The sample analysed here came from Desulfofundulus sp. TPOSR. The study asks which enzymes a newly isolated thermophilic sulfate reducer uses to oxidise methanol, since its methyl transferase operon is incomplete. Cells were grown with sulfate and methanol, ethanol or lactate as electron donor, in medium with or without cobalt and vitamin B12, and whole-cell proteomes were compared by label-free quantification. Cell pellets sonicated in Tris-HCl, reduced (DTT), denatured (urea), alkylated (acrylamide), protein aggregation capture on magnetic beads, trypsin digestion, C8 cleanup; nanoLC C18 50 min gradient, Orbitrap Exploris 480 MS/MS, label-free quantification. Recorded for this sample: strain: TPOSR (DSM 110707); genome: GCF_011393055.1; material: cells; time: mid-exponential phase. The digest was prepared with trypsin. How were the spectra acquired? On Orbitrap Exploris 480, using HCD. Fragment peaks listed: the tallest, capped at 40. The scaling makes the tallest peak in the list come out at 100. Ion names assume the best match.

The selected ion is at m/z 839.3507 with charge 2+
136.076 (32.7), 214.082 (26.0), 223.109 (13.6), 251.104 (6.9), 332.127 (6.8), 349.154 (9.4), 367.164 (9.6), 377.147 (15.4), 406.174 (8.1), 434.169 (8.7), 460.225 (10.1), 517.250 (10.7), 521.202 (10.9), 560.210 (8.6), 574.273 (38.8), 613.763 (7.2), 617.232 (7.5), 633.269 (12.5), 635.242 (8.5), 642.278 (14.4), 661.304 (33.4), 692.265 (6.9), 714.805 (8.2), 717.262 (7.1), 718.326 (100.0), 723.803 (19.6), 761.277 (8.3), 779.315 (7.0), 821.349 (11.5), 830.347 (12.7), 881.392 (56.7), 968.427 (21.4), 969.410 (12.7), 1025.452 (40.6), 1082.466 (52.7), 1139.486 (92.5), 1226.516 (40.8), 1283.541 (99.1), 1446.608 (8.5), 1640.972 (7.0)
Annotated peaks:
ion	m/z
imm Y	136.08
b3-H2O	214.08
internal-SY-CO	223.11
internal-SY	251.10
b4-H2O	377.15
b5-H2O	434.17
y6	460.23
y7	517.25
b6-H2O	521.20
y8	574.27
y16++	613.76
y17-H2O++	633.27
b8-H2O	635.24
y17++	642.28
y9	661.30
b9-H2O	692.27
y18-H2O++	714.81
y10	718.33
y18++	723.80
parent-H2O++	830.35
y11	881.39
y12	968.43
y13	1025.45
y14	1082.47
y15	1139.49
y16	1226.52
y17	1283.54
y18	1446.61
Suggested sequence: GSSYGSGGGSYGSGGGGGGGR
Confidence in the match: 0.99
PTMs: none; Calculated monoisotopic mass: 1676.6775 Da; Mass error: +5.6 ppm; Explained intensity: 89%; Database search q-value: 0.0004; Source protein: Keratin, type II cytoskeletal 1 (KRT1, P04264); Protein positions: 529-549; Peptide ends: one end was not made by the enzyme